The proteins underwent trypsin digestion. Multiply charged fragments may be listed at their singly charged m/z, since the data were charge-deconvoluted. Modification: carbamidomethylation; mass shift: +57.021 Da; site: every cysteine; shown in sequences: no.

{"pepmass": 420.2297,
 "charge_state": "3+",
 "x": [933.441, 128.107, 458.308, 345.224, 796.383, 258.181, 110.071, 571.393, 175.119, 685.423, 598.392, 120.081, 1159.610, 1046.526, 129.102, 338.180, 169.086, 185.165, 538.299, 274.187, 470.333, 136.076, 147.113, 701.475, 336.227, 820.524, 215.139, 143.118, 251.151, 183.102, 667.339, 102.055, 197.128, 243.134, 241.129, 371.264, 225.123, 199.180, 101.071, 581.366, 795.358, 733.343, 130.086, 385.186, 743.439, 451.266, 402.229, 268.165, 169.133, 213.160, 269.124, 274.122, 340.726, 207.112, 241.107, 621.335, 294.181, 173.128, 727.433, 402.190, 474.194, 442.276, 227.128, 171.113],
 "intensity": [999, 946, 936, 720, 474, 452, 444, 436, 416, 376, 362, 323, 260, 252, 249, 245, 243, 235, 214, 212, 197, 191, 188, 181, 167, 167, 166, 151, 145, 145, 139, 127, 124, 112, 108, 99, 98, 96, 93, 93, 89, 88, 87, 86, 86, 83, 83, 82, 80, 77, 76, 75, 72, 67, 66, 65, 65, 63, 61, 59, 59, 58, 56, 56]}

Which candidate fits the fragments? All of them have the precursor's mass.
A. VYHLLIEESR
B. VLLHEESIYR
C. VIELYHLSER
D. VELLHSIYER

Option B.

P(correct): 99%
Explained peaks: imm. E 102.055, imm. H 110.071, imm. Y 136.076, y1 175.119, a2 185.165, b2 213.160, y2 338.180, y3 451.266, y4 538.299, y5 667.339, y6 796.383, y7 933.441, y8 1046.526, y9 1159.610